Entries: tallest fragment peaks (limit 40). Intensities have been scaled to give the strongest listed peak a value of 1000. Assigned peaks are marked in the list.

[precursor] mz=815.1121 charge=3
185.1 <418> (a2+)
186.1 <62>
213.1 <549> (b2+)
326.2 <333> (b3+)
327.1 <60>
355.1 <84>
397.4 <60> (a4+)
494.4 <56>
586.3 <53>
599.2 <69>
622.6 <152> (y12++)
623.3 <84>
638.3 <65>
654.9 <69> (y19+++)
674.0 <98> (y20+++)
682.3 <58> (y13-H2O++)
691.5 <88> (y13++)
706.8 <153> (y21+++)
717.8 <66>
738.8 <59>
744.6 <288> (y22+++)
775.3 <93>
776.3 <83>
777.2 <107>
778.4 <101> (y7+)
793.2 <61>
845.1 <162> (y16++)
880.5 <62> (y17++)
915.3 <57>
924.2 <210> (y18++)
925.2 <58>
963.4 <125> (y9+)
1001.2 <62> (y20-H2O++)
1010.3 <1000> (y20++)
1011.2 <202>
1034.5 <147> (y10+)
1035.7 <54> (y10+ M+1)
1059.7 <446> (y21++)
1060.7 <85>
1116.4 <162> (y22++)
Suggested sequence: LVLVGDSAHGIHPIAGQGVNLGYR
Reliability: high, 99%
Modified residues: none; Calculated mass: 2442.3132 Da; Error: +0.5 ppm; Explained intensity: 77%; Backbone bonds with an ion: 12 of 23

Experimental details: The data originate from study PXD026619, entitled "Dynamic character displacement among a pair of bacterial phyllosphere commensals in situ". Species listed for the study: Rhizobium sp. Leaf68 and Sphingomonas sp. Leaf257. Proteins were cut into peptides with trypsin. Note that the data were acquired on Orbitrap Fusion with HCD fragmentation. The fragment scans are low resolution (about ±0.5 m/z).